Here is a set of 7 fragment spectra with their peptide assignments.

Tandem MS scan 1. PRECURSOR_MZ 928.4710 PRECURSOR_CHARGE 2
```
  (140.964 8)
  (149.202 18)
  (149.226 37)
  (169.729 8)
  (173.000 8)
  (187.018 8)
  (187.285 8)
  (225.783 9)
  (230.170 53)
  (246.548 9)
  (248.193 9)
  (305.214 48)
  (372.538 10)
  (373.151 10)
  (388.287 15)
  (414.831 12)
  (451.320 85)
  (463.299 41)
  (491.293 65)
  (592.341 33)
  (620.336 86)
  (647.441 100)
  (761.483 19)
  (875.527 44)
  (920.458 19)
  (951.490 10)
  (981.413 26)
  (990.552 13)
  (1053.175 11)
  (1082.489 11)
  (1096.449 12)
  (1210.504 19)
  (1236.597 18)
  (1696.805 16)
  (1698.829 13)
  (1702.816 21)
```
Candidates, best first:
1) [+304.2071]-WEPC[+45.9877]N[+0.9840]NNPVK[+304.2071] (90%)
Protein's organism: Mus musculus
Ions assigned:
- 305.214: cleaved tag
- 451.320: y1
- 463.299: a1
- 491.293: b1
- 592.341: a2
- 620.336: b2
- 647.441: y3
- 761.483: y4
- 875.527: y5
- 981.413: b5
- 990.552: y6
- 1236.597: y8

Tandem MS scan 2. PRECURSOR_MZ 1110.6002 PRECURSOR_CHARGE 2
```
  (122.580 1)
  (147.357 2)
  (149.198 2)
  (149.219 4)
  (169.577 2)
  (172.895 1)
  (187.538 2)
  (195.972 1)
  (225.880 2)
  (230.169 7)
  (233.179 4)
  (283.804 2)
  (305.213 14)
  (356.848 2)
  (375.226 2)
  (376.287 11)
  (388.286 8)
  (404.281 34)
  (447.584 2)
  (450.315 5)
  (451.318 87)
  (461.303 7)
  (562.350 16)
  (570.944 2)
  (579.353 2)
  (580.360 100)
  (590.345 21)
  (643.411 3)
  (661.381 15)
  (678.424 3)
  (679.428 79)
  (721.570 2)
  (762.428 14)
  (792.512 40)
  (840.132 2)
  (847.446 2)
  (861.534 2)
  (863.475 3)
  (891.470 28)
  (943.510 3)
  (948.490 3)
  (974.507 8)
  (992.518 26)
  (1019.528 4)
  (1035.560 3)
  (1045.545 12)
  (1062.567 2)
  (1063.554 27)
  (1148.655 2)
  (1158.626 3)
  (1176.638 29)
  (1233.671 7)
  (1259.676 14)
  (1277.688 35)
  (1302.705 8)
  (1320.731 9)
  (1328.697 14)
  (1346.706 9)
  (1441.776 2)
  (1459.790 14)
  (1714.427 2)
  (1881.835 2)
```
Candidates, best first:
1) [+304.2071]-VGEATETALTC[+45.9877]LVEK[+304.2071] picked at isotope +2 (90%)
Ions assigned:
- 305.213: cleaved tag
- 376.287: a1
- 404.281: b1
- 451.318: y1
- 461.303: b2
- 562.350: a3
- 580.360: y2
- 590.345: b3
- 661.381: b4
- 679.428: y3
- 762.428: b5
- 792.512: y4
- 863.475: a6
- 891.470: b6
- 974.507: b7-H2O
- 992.518: b7
- 1035.560: a8
- 1045.545: b8-H2O
- 1063.554: b8
- 1158.626: b9-H2O
- 1176.638: b9
- 1259.676: b10-H2O
- 1277.688: b10

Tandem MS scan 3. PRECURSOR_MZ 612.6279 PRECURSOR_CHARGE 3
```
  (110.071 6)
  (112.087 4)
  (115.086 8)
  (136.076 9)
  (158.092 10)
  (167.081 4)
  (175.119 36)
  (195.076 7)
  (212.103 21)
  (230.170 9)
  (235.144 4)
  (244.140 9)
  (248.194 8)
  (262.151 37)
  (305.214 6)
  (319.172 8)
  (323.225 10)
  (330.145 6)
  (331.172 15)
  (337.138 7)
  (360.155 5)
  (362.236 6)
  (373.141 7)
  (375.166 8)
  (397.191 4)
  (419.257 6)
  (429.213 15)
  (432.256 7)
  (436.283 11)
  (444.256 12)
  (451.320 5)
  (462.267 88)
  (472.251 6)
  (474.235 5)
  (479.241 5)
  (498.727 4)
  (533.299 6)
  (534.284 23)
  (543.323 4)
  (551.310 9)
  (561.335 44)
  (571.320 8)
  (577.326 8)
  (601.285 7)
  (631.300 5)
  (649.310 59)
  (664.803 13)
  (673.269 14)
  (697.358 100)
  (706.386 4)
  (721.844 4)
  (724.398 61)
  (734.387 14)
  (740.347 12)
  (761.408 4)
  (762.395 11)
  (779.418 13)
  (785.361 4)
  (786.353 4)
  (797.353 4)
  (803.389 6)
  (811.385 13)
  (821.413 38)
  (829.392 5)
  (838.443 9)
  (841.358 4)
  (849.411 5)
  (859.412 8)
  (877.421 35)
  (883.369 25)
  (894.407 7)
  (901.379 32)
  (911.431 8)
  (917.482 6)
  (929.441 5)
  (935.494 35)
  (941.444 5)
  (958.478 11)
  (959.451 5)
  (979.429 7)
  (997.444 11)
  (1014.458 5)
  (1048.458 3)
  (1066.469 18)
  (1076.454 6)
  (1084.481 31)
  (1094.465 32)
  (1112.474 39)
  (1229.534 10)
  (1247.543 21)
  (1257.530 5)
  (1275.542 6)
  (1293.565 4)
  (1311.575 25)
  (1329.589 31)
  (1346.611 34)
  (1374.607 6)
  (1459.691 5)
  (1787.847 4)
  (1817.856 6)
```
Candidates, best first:
1) (tmtpro)-GGDDLDPNYVLSSR + an aluminium ion in place of three protons (+23.958 Da) (site open) (90%)
Ions assigned:
- 112.087: Imm-R-NH3
- 136.076: Imm-Y
- 158.092: y1-NH3
- 175.119: y1
- 212.103: int(PN)
- 244.140: y2-H2O
- 262.151: y2
- 305.214: cleaved tag
- 331.172: y3-H2O
- 362.236: b1
- 375.166: int(PNY)
- 419.257: b2
- 444.256: y4-H2O
- 462.267: y4
- 474.235: int(PNYV)
- 534.284: b3
- 543.323: y5-H2O
- 561.335: y5
- 673.269: b4
- 706.386: y6-H2O
- 724.398: y6
- 786.353: b5
- 821.413: y7-NH3
- 838.443: y7
- 883.369: b6-H2O
- 901.379: b6
- 917.482: y8-H2O
- 935.494: y8
- 1084.481: a8
- 1094.465: b8-H2O
- 1112.474: b8
- 1247.543: a9
- 1257.530: b9-H2O
- 1275.542: b9
- 1346.611: a10
- 1374.607: b10

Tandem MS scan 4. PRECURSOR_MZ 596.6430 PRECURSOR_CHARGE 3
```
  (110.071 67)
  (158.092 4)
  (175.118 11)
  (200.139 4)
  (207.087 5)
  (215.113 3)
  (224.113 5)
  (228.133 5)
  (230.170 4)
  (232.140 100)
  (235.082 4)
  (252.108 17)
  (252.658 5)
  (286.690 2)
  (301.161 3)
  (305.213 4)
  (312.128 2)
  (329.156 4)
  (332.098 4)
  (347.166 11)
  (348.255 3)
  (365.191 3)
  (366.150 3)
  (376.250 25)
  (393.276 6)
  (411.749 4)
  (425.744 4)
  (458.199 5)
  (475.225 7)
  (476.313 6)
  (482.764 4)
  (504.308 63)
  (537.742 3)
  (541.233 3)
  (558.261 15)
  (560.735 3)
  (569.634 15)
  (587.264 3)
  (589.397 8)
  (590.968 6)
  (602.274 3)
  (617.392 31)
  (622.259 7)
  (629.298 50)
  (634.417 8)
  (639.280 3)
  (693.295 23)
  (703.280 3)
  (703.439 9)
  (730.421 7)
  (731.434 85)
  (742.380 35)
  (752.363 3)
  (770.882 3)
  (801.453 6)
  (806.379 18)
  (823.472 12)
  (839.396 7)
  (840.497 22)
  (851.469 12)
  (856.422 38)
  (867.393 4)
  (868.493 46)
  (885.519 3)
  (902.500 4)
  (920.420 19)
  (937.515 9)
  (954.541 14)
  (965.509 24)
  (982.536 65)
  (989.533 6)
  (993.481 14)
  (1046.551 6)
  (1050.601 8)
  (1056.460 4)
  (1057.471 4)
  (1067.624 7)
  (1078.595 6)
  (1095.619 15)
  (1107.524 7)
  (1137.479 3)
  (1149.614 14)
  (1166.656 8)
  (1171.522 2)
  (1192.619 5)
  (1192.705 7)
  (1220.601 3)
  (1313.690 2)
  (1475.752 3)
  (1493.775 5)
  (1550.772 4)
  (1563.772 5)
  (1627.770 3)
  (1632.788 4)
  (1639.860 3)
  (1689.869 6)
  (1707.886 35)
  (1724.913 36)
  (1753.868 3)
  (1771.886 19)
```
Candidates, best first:
1) (tmtpro)-AQINHNIAM(ox)QN(deam)GR (99%)
Theoretical neutral mass: 1786.9069 Da
Matched intensity: 75%
Protein's organism: Mus musculus
Ions assigned:
- 110.071: Imm-H
- 158.092: y1-NH3
- 175.118: y1
- 200.139: int(IN-CO)
- 215.113: y2-NH3
- 224.113: int(NH-CO)
- 228.133: int(IN)
- 232.140: y2
- 252.108: int(NH)
- 305.213: cleaved tag
- 329.156: y3-H2O
- 347.166: y3
- 348.255: a1
- 365.191: int(INH)
- 366.150: int(NHN)
- 376.250: b1
- 425.744: b5-H2O^2+
- 458.199: y4-NH3
- 475.225: y4
- 476.313: a2
- 482.764: b6-H2O^2+
- 504.308: b2
- 558.261: y5-CH4SO
- 589.397: a3
- 590.968: parent-NH3^3+
- 617.392: b3
- 622.259: y5
- 629.298: y6-CH4SO
- 693.295: y6
- 703.439: a4
- 731.434: b4
- 742.380: y7-CH4SO
- 806.379: y7
- 840.497: a5
- 851.469: b5-NH3
- 856.422: y8-CH4SO
- 868.493: b5
- 920.420: y8
- 954.541: a6
- 965.509: b6-NH3
- 982.536: b6
- 993.481: y9-CH4SO
- 1057.471: y9
- 1067.624: a7
- 1078.595: b7-NH3
- 1095.619: b7
- 1107.524: y10-CH4SO
- 1166.656: b8
- 1171.522: y10
- 1220.601: y11-CH4SO
- 1313.690: b9

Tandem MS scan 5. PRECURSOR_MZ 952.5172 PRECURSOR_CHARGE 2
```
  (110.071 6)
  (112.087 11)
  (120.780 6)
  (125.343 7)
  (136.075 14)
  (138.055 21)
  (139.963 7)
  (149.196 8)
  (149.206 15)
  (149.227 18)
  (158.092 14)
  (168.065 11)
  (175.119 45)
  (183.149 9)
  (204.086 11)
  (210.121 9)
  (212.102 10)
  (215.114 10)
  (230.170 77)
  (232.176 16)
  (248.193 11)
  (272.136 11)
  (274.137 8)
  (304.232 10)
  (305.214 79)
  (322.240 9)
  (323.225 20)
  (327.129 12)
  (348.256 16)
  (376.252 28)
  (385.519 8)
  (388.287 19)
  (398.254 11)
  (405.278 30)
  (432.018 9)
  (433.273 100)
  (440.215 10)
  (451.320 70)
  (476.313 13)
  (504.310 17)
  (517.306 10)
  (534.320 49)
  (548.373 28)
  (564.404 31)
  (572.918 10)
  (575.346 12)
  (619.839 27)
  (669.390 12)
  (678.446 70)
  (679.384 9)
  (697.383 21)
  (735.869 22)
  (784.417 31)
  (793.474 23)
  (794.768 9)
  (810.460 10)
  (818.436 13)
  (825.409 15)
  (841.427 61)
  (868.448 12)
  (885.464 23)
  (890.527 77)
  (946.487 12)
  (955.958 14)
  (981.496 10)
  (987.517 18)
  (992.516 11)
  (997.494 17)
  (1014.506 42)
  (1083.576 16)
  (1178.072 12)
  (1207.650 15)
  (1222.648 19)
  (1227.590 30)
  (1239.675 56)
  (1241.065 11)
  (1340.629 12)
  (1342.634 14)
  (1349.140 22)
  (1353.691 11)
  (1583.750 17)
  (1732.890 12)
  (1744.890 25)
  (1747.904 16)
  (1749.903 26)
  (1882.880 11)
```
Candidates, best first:
1) (tmtpro)-QTYSTEPN(deam)NLK(tmtpro) (98%)
Theoretical neutral mass: 1903.0184 Da
Matched intensity: 40%
Protein's organism: Mus musculus
Ions assigned:
- 136.075: Imm-Y
- 305.214: cleaved tag
- 327.129: int(PN(deam)N)
- 405.278: a1
- 433.273: b1
- 440.215: int(PN(deam)NL)
- 451.320: y1
- 534.320: b2
- 564.404: y2
- 669.390: a3
- 678.446: y3
- 697.383: b3
- 784.417: b4
- 793.474: y4
- 885.464: b5
- 890.527: y5
- 1014.506: b6
- 1207.650: y8
- 1340.629: b9
- 1353.691: y9-NH3

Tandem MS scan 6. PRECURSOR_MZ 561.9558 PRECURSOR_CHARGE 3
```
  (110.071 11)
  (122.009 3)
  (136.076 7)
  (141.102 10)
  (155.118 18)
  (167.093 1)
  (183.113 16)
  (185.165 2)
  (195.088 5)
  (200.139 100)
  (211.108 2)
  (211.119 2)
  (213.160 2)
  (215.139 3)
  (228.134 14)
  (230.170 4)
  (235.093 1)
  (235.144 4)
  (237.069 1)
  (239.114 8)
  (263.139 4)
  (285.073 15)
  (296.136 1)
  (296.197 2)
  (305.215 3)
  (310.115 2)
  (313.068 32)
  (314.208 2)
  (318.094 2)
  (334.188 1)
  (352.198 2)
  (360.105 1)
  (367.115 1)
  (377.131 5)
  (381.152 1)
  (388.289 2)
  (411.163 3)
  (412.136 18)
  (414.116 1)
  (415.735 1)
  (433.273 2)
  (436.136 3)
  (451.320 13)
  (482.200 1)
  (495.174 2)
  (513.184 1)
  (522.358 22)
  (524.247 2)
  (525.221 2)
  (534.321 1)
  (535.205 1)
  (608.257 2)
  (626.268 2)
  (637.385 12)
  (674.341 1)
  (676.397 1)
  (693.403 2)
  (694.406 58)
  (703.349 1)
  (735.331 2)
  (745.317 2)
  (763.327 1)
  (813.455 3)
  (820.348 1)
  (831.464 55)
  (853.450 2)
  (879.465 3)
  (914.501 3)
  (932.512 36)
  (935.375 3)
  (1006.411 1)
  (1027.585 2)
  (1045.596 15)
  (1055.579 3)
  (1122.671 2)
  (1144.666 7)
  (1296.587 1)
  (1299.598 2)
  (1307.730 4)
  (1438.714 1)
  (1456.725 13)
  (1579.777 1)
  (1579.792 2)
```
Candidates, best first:
1) NIC[+45.9877]YVITHGDAK[+304.2071] (90%)
Ions assigned:
- 110.071: Imm-H
- 136.076: Imm-Y
- 167.093: int(HG-CO)
- 185.165: int(VI-CO)
- 195.088: int(HG)
- 200.139: a2
- 211.108: b2-NH3
- 211.119: int(TH-CO)
- 213.160: int(VI)
- 215.139: int(IT)
- 228.134: b2
- 235.144: int(YV-CO)
- 239.114: int(TH)
- 263.139: int(YV)
- 285.073: int(C[+45.9877]Y-CO)
- 296.136: int(THG)
- 296.197: int(VIT-H2O)
- 305.215: cleaved tag
- 310.115: int(HGD)
- 313.068: int(C[+45.9877]Y)
- 314.208: int(VIT)
- 334.188: int(ITH-H2O)
- 352.198: int(ITH)
- 360.105: b3-NH3
- 377.131: b3
- 381.152: int(HGDA)
- 411.163: int(THGD)
- 412.136: int(C[+45.9877]YV)
- 451.320: y1
- 522.358: y2
- 524.247: b9^2+
- 525.221: int(IC[+45.9877]YV)
- 637.385: y3
- 676.397: y4-H2O
- 694.406: y4
- 813.455: y5-H2O
- 831.464: y5
- 914.501: y6-H2O
- 932.512: y6
- 1027.585: y7-H2O
- 1045.596: y7
- 1144.666: y8
- 1307.730: y9
- 1438.714: y10-H2O
- 1456.725: y10

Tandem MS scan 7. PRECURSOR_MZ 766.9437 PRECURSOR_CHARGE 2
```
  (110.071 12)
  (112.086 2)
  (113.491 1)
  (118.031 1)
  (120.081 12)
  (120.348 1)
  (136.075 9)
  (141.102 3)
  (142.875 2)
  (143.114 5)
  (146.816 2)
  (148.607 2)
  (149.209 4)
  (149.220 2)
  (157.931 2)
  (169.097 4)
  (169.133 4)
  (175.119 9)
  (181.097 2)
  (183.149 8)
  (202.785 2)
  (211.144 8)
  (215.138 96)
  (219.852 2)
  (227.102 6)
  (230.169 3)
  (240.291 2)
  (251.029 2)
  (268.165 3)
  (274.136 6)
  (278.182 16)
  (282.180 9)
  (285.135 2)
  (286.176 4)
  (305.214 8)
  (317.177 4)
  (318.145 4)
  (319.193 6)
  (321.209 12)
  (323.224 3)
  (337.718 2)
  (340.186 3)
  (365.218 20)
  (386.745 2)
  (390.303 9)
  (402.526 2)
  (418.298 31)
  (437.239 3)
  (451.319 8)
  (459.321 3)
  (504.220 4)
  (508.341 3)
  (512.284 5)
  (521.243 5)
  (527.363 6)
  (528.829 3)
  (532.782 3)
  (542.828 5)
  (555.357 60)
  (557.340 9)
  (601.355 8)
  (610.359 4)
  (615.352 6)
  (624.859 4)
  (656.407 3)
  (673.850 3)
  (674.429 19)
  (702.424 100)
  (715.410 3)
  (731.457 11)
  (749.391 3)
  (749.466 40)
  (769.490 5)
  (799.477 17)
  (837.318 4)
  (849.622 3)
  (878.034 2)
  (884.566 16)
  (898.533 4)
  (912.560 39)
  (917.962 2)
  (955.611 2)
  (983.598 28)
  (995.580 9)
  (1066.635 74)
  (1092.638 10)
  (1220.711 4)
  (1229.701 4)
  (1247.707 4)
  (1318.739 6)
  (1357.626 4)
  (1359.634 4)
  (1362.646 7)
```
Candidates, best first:
1) (tmtpro)-IHFPLATYAPV (99%)
Theoretical neutral mass: 1531.8723 Da
Matched intensity: 65%
Ions assigned:
- 110.071: Imm-H
- 120.081: Imm-F
- 136.075: Imm-Y
- 141.102: int(AP-CO)
- 169.097: int(AP)
- 183.149: int(PL-CO)
- 211.144: int(PL)
- 215.138: y2
- 268.165: y3-H2O
- 282.180: int(PLA)
- 285.135: int(HF)
- 286.176: y3
- 305.214: cleaved tag
- 390.303: a1
- 418.298: b1
- 527.363: a2
- 542.828: b7^2+
- 555.357: b2
- 615.352: b8-H2O^2+
- 674.429: a3
- 702.424: b3
- 799.477: b4
- 884.566: a5
- 912.560: b5
- 983.598: b6
- 1066.635: b7-H2O
- 1229.701: b8-H2O
- 1247.707: b8
- 1318.739: b9

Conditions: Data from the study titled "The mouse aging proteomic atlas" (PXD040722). The sample under study is from Mus musculus. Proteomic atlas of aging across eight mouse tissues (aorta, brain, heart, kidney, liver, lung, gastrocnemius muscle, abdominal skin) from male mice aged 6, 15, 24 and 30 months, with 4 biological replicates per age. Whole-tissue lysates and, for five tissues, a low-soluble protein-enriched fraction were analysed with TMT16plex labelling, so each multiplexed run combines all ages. Peptides were produced with trypsin as the protease. Instrument = Orbitrap Fusion Lumos.